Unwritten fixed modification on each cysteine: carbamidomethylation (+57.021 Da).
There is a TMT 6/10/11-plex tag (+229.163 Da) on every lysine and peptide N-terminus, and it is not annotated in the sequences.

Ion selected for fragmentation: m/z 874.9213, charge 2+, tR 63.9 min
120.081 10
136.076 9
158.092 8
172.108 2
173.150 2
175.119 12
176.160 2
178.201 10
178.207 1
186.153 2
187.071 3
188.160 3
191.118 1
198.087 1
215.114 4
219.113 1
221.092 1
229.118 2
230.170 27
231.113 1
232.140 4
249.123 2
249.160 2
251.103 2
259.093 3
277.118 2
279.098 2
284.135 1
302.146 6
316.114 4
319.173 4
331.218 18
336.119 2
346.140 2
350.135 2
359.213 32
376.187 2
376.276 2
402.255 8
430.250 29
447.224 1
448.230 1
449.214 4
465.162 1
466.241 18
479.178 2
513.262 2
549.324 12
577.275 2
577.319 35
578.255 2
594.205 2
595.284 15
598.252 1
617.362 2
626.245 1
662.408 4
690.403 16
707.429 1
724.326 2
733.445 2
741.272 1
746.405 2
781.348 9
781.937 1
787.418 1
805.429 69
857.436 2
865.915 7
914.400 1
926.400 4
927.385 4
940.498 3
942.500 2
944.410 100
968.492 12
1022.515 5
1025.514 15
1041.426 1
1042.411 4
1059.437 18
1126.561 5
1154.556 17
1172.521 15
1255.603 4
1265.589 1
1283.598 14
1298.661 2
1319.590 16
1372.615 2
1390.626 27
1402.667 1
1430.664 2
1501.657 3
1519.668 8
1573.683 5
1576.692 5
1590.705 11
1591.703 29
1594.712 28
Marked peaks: 175.119 [y1+ +R], 232.140 [y2+ +G], 319.173 [y3+ +S], 466.241 [y4+ +F], 595.284 [y5+ +E], 724.326 [y6+ +E], 781.348 [y7+ +G], 944.410 [y8+ +Y], 1059.437 [y9+ +D], 1172.521 [y10+ +I], 1319.590 [y11+ +F], 1390.626 [y12+ +A], 359.213 [b1+ +E], 430.250 [b2+ +A], 577.319 [b3+ +F], 690.403 [b4+ +I], 805.429 [b5+ +D], 968.492 [b6+ +Y], 1025.514 [b7+ +G], 1154.556 [b8+ +E], 1283.598 [b9+ +E], 1430.664 [b10+ +F], 158.092 [y1-NH3+], 215.114 [y2-NH3+], 302.146 [y3-NH3+], 448.230 [y4-H2O+], 449.214 [y4-NH3+], 577.275 [y5-H2O+], 578.255 [y5-NH3+], 926.400 [y8-H2O+], 927.385 [y8-NH3+], 1041.426 [y9-H2O+], 1042.411 [y9-NH3+], 1372.615 [y12-H2O+], 787.418 [b5-H2O+], 1265.589 [b9-H2O+], 331.218 [a1+], 402.255 [a2+], 549.324 [a3+], 662.408 [a4+], 940.498 [a6+], 1126.561 [a8+], 1255.603 [a9+], 1402.667 [a10+], 865.915 [prec-H2O++], 187.071 [internal-GE], 191.118 [internal-AF-CO], 219.113 [internal-AF], 221.092 [internal-YG], 229.118 [internal-ID], 249.123 [internal-EF-CO], 251.103 [internal-DY-CO], 259.093 [internal-EE], 277.118 [internal-EF], 279.098 [internal-DY], 316.114 [internal-GEE], 336.119 [internal-DYG], 350.135 [internal-YGE], 376.187 [internal-FID], 447.224 [internal-AFID], 465.162 [internal-DYGE], 479.178 [internal-YGEE], 120.081 [immonium F], 136.076 [immonium Y], 230.170 [intact tag]
Possible sequences:
1. EAFIDYGEEFSGR, probability 99%
Precursor mass error: +1.4 ppm | Matched intensity: 82% | Bonds covered: 12 of 12 | From protein: Cytochrome P450, family 2, subfamily c, polypeptide 68 (Cyp2c68, K7N6C2) | Organism: Mus musculus

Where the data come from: Species: Mus musculus. Conditions of this sample: run type: fraction series; material: liver; genotype: Hlcs floxed; time: 24 h fasted; tmt mix: eGFP-injected control and iCre-injected Hlcs liver knockout; fraction: 21. Proteins were digested with trypsin. The mass spectrometer used was Orbitrap Fusion Lumos, with HCD as the fragmentation method.